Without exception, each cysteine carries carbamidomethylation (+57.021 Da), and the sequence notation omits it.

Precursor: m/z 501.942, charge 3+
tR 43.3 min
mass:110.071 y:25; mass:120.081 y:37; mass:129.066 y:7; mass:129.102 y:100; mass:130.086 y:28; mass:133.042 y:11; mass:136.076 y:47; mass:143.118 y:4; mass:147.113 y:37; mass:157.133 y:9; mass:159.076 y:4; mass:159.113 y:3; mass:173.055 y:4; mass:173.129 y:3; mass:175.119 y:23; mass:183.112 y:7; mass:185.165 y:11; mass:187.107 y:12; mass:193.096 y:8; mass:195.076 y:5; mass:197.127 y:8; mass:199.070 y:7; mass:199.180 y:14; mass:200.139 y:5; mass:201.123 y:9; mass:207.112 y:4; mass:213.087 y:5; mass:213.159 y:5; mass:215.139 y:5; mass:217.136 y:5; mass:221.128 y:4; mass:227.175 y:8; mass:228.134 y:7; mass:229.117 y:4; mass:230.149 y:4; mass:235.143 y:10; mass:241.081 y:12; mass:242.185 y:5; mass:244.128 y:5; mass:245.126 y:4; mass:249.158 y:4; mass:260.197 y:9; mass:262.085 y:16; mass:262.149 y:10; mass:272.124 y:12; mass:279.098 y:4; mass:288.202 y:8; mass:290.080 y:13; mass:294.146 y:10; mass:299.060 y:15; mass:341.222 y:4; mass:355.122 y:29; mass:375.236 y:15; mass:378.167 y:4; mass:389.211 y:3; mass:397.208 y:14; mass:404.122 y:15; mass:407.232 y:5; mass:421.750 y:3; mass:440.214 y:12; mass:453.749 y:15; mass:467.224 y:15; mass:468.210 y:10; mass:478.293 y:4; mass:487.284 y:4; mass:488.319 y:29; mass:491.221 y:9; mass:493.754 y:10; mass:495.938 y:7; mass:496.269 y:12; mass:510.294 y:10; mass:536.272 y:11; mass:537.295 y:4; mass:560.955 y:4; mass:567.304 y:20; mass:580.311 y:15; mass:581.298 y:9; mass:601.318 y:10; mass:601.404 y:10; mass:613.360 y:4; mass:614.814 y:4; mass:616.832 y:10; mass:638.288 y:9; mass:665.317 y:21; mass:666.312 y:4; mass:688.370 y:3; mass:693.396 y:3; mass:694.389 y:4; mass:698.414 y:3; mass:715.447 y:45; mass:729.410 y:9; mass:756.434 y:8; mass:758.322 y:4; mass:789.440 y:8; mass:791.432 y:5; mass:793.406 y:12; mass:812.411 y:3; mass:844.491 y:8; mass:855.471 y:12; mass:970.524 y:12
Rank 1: QENLLLKEEIM[+15.9949]K (confidence 99%)
Theoretical neutral mass: 1502.8014 Da | Cleavages seen: 9 of 11 | Protein match: MSP domain-containing protein (100114006, A0A7M7G1Q1) | Protein positions: 198-209 | Organism: Nasonia vitripennis | Precursor neutral mass: 1502.804 Da
What each peak is: y1-H2O (129.10) | y1-NH3 (130.09) | y1 (147.11) | y2-CH4SO (230.15) | b2-NH3 (241.08) | y2 (294.15) | b3-NH3 (355.12) | y6(2+) (397.21) | y3 (407.23) | y7-CH4SO(2+) (421.75) | y7(2+) (453.75) | b4-H2O (467.22) | b4-NH3 (468.21) | y8-CH4SO(2+) (478.29) | parent-H2O(3+) (495.94) | parent-NH3(3+) (496.27) | y8(2+) (510.29) | y4 (536.27) | b5-H2O (580.31) | b5-NH3 (581.30) | y5-CH4SO (601.32) | y5 (665.32) | y11(2+) (688.37) | b6-H2O (693.40) | b6-NH3 (694.39) | y6-CH4SO (729.41) | y6 (793.41)

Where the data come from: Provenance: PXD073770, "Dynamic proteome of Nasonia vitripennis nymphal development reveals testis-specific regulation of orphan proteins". Organism of origin: Nasonia vitripennis. The peptides result from digestion with trypsin. Data were collected on Q Exactive HF.